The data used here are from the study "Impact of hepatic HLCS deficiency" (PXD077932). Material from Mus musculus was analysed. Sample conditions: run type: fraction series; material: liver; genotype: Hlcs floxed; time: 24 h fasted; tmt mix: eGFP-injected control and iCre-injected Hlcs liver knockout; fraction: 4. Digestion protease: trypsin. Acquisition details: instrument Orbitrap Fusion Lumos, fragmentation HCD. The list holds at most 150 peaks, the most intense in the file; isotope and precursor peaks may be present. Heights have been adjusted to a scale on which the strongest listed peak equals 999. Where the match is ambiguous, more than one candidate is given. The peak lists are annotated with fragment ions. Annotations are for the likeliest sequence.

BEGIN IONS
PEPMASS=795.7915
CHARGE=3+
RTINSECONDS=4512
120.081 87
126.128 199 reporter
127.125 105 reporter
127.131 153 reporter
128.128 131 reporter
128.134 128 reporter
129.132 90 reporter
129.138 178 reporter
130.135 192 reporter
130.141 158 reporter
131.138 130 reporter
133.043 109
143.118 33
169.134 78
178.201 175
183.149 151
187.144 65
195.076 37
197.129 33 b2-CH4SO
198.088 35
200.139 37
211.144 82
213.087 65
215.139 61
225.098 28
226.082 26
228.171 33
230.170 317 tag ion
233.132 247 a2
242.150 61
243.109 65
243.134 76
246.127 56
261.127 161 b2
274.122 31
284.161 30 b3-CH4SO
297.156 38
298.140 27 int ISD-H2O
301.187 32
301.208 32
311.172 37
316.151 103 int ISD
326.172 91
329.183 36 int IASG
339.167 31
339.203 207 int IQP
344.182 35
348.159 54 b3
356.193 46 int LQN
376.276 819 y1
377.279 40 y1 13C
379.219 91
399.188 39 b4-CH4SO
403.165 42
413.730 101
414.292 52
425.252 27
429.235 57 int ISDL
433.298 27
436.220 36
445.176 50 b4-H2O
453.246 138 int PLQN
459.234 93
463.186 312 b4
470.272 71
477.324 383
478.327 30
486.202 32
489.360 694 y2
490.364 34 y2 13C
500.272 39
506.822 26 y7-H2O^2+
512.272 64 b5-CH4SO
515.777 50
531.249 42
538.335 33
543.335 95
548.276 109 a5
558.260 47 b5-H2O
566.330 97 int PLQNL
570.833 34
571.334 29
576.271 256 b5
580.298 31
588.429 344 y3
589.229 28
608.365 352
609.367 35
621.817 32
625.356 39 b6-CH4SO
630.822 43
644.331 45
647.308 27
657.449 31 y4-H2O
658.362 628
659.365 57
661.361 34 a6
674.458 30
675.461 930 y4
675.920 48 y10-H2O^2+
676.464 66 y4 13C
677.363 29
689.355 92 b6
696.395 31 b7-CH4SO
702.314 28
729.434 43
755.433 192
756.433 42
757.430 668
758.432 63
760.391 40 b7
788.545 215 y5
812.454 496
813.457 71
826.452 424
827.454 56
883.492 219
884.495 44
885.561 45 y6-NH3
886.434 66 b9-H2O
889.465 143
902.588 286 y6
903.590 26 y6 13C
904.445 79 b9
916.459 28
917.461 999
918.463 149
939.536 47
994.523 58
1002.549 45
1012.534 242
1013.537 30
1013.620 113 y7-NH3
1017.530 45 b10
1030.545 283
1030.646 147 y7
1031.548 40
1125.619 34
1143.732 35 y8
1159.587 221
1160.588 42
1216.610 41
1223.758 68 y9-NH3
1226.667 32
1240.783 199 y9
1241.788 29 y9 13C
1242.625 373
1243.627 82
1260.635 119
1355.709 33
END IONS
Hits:
1) M(ox)ISDLIASGIQPLQNLSVLK(tmt) - 99%
Modifications: oxidation on M1 and a TMT 6/10/11-plex tag on K20; Chemical formula: C103[13C]4H186N25[15N]O32S; Calculated monoisotopic mass: 2384.3552 Da; Mass error: -1.0 ppm; Bonds covered: 17 of 19; From protein: Maleylacetoacetate isomerase (Gstz1, Q9WVL0); Location: 101-120; Species: Mus musculus; Stretches of unproven order: M1-I2, S8-G9